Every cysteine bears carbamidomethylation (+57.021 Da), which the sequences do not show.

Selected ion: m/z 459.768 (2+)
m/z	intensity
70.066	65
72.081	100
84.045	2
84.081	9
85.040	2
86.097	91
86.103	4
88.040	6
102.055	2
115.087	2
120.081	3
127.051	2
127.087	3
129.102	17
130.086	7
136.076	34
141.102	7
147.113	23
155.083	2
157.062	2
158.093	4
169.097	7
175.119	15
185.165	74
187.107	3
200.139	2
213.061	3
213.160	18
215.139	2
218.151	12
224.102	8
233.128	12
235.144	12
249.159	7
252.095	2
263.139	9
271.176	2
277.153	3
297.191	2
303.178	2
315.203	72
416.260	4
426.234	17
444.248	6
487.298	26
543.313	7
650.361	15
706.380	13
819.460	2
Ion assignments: 72.081 (V immonium) | 86.097 (L/I immonium) | 185.165 (a2) | 315.203 (y3) | 70.066 (P immonium) | 136.076 (Y immonium) | 147.113 (y1) | 213.160 (b2) | 129.102 (y1-H2O) | 426.234 (y4-H2O) | 706.380 (y6) | 218.151 (y2) | 235.144 (int YV-CO) | 84.081 (K-NH3 immonium) | 263.139 (int YV) | 543.313 (y5) | 130.086 (y1-NH3) | 169.097 (int PA) | 249.159 (int LY-CO) | 141.102 (int PA-CO) | 444.248 (y4) | 277.153 (int LY) | 297.191 (y3-H2O) | 84.045 (E-H2O immonium) | 819.460 (y7) | 102.055 (E immonium) | 200.139 (y2-H2O)
Ranking:
1) VLYVEPAK, 0.99
PTMs: none
Formula: C44H71N9O12
Theoretical neutral mass: 917.5222 Da
Intensity explained: 83%
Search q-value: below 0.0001
Observed mass: 917.521 Da
Residues whose order the peaks leave open: none

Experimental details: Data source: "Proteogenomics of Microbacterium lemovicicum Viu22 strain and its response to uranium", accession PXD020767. Organism: Microbacterium sp. LEw-1055. Digestion enzyme: trypsin. Acquired on Q Exactive HF.